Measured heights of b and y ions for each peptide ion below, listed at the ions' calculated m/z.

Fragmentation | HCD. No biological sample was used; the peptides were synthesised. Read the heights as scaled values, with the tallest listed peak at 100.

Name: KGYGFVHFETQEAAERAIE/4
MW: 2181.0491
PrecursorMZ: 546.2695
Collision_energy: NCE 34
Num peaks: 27
136.074 7 imm. Y
148.060 100 y1
186.124 3 b2
261.145 8 y2
380.203 3 y7 2+
389.526 3 b10 3+
395.206 10 b7 2+
468.740 18 b8 2+
488.283 12 y4
533.261 27 b9 2+
553.277 6 b5
583.785 23 b10 2+
611.964 8 y16 3+
617.325 24 y5
617.632 12 b16 3+
641.311 5 b17 3+
647.814 23 b11 2+
652.345 11 b6
688.362 68 y6
712.336 21 b12 2+
747.854 3 b13 2+
759.400 26 y7
789.404 12 b7
888.442 10 y8
936.473 4 b8
961.463 4 b17 2+
1065.515 4 b9

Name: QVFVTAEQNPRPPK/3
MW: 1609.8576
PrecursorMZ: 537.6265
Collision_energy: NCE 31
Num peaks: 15
147.113 39 y1
171.113 11 y3 2+
228.134 18 b2
244.166 10 y2
297.690 6 y5 2+
341.218 34 y3
375.203 7 b3
418.741 10 y7 2+
483.262 9 y8 2+
518.780 34 y9 2+
569.304 100 y10 2+
594.372 44 y5
618.838 28 y11 2+
692.373 43 y12 2+
708.415 26 y6

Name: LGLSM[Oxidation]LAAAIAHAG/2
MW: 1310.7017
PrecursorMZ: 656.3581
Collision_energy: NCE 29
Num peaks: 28
147.076 1 y2
171.113 15 b2
284.135 51 y3
284.197 19 b3
341.188 1 y8 2+
355.172 41 y4
371.229 14 b4
468.257 31 y5
471.247 10 y10 2+
514.763 19 y11 2+
518.264 23 b5
539.294 41 y6
571.305 16 y12 2+
583.324 23 b12 2+
599.816 6 y13 2+
610.331 70 y7
618.842 14 b13 2+
631.348 12 b6
681.368 100 y8
702.385 10 b7
773.423 8 b8
794.452 58 y9
844.460 12 b9
941.487 28 y10
957.544 6 b10
1028.519 41 y11
1141.603 2 y12
1198.625 7 y13

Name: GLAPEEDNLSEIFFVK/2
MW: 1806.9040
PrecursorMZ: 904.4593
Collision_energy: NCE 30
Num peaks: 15
147.113 18 y1
171.113 34 b2
242.150 13 b3
246.181 14 y2
393.250 23 y3
540.318 23 y4
653.402 8 y5
783.888 100 y13 2+
819.406 20 y14 2+
869.477 33 y7
982.561 13 y8
1096.604 8 y9
1340.673 19 y11
1469.716 11 y12
1566.769 17 y13

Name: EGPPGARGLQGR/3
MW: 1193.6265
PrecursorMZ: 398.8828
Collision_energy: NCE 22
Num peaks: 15
175.119 1 y1
180.603 1 y3 2+
187.071 1 b2
232.140 1 y2
284.124 1 b3
343.706 2 y6 2+
360.199 3 y3
379.225 5 y7 2+
381.177 1 b4
407.736 93 y8 2+
418.225 1 b9 2+
456.262 100 y9 2+
504.789 13 y10 2+
530.305 1 y5
533.299 4 y11 2+

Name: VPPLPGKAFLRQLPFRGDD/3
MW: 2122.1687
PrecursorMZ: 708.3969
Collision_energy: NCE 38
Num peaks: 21
134.045 3 y1
197.128 20 b2
249.072 1 y2
294.181 7 b3
306.093 1 y3
407.265 2 b4
462.194 1 y4
474.233 1 y8 2+
552.283 1 y9 2+
608.825 1 y10 2+
682.359 3 y11 2+
706.315 11 y6
717.878 7 y12 2+
781.926 4 y13 2+
810.436 12 y14 2+
819.400 3 y7
858.963 100 y15 2+
915.505 16 y16 2+
947.458 4 y8
964.031 90 y17 2+
1012.557 5 y18 2+

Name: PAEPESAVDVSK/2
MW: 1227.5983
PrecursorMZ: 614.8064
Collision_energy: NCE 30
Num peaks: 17
147.113 39 y1
169.097 98 b2
234.145 21 y2
298.140 97 b3
333.213 7 y3
448.240 19 y4
466.240 22 y9 2+
547.309 11 y5
566.280 5 y11 2+
618.346 7 y6
705.378 16 y7
781.373 10 b8
834.420 8 y8
896.400 8 b9
931.473 100 y9
1060.516 18 y10
1131.553 21 y11

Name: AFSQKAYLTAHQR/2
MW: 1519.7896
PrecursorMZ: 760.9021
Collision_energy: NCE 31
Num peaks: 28
175.119 16 y1
219.113 31 b2
303.178 10 y2
306.145 9 b3
434.203 5 b4
440.236 12 y3
444.738 1 y7 2+
480.257 1 y8 2+
511.274 15 y4
544.304 17 y9 2+
562.298 6 b5
608.333 5 y10 2+
612.321 35 y5
633.336 18 b6
651.849 32 y11 2+
673.846 1 b12 2+
725.405 42 y6
796.399 8 b7
888.469 67 y7
909.483 4 b8
959.506 100 y8
1010.531 2 b9
1081.568 1 b10
1087.601 32 y9
1215.659 5 y10
1218.627 2 b11
1302.691 10 y11
1346.685 2 b12